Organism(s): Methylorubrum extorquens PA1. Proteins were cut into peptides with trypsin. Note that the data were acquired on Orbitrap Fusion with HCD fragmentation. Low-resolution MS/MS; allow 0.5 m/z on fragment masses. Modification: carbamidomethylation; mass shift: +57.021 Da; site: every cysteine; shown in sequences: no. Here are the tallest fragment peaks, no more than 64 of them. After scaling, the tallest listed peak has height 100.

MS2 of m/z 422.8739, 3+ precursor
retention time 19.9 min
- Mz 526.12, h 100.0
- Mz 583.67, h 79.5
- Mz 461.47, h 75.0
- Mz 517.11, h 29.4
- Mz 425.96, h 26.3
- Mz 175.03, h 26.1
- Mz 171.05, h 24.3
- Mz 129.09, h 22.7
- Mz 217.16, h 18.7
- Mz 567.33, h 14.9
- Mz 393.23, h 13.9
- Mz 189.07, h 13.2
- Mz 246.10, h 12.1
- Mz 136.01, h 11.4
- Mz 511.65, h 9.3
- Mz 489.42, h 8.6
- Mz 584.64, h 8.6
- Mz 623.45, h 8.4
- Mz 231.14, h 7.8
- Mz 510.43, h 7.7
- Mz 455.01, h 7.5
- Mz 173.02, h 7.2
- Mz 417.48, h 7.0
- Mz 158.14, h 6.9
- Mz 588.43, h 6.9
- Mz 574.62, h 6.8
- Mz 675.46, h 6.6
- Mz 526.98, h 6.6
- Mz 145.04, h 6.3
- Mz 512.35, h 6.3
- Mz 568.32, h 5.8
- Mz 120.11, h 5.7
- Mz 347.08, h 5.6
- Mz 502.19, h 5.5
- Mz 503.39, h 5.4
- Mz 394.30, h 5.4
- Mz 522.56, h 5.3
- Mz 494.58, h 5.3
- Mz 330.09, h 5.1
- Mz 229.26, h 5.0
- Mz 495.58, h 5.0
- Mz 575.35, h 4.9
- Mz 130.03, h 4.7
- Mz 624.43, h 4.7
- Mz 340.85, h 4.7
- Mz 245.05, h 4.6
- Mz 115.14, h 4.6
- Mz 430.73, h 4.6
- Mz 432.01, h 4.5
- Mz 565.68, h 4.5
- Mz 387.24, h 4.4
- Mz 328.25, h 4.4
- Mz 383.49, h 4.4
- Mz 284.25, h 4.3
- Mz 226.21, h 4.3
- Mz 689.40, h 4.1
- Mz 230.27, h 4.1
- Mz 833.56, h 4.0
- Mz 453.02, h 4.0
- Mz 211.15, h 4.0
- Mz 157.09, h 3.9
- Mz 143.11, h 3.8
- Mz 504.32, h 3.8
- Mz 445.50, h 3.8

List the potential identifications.
TDEAARTEFAR, probability 99%

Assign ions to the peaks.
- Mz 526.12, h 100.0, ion y9++
- Mz 583.67, h 79.5, ion y10++
- Mz 461.47, h 75.0, ion y8++
- Mz 517.11, h 29.4, ion none
- Mz 425.96, h 26.3, ion y7++
- Mz 175.03, h 26.1, ion y1
- Mz 171.05, h 24.3, ion none
- Mz 129.09, h 22.7, ion none
- Mz 217.16, h 18.7, ion b2
- Mz 567.33, h 14.9, ion none
- Mz 393.23, h 13.9, ion y3
- Mz 189.07, h 13.2, ion a2
- Mz 246.10, h 12.1, ion y2
- Mz 136.01, h 11.4, ion none
- Mz 511.65, h 9.3, ion b9++
- Mz 489.42, h 8.6, ion none
- Mz 584.64, h 8.6, ion none
- Mz 623.45, h 8.4, ion y5
- Mz 231.14, h 7.8, ion none
- Mz 510.43, h 7.7, ion none
- Mz 455.01, h 7.5, ion none
- Mz 173.02, h 7.2, ion none
- Mz 417.48, h 7.0, ion none
- Mz 158.14, h 6.9, ion none
- Mz 588.43, h 6.9, ion none
- Mz 574.62, h 6.8, ion none
- Mz 675.46, h 6.6, ion none
- Mz 526.98, h 6.6, ion none
- Mz 145.04, h 6.3, ion none
- Mz 512.35, h 6.3, ion none
- Mz 568.32, h 5.8, ion none
- Mz 120.11, h 5.7, ion immonium F
- Mz 347.08, h 5.6, ion none
- Mz 502.19, h 5.5, ion none
- Mz 503.39, h 5.4, ion none
- Mz 394.30, h 5.4, ion none
- Mz 522.56, h 5.3, ion none
- Mz 494.58, h 5.3, ion none
- Mz 330.09, h 5.1, ion none
- Mz 229.26, h 5.0, ion none
- Mz 495.58, h 5.0, ion none
- Mz 575.35, h 4.9, ion none
- Mz 130.03, h 4.7, ion none
- Mz 624.43, h 4.7, ion none
- Mz 340.85, h 4.7, ion none
- Mz 245.05, h 4.6, ion none
- Mz 115.14, h 4.6, ion none
- Mz 430.73, h 4.6, ion none
- Mz 432.01, h 4.5, ion none
- Mz 565.68, h 4.5, ion none
- Mz 387.24, h 4.4, ion none
- Mz 328.25, h 4.4, ion none
- Mz 383.49, h 4.4, ion none
- Mz 284.25, h 4.3, ion none
- Mz 226.21, h 4.3, ion none
- Mz 689.40, h 4.1, ion none
- Mz 230.27, h 4.1, ion none
- Mz 833.56, h 4.0, ion none
- Mz 453.02, h 4.0, ion none
- Mz 211.15, h 4.0, ion none
- Mz 157.09, h 3.9, ion none
- Mz 143.11, h 3.8, ion none
- Mz 504.32, h 3.8, ion none
- Mz 445.50, h 3.8, ion none

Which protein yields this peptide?
Cytochrome d terminal oxidase, subunit I (cydA, A0A2N9AVD9), residues 338 to 348 (not unique: other genes encoding it, 1).

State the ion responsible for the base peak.
The peak at m/z 526.12 is the ion y9++, which here means the last 9 residues (EAARTEFAR), charge 2+.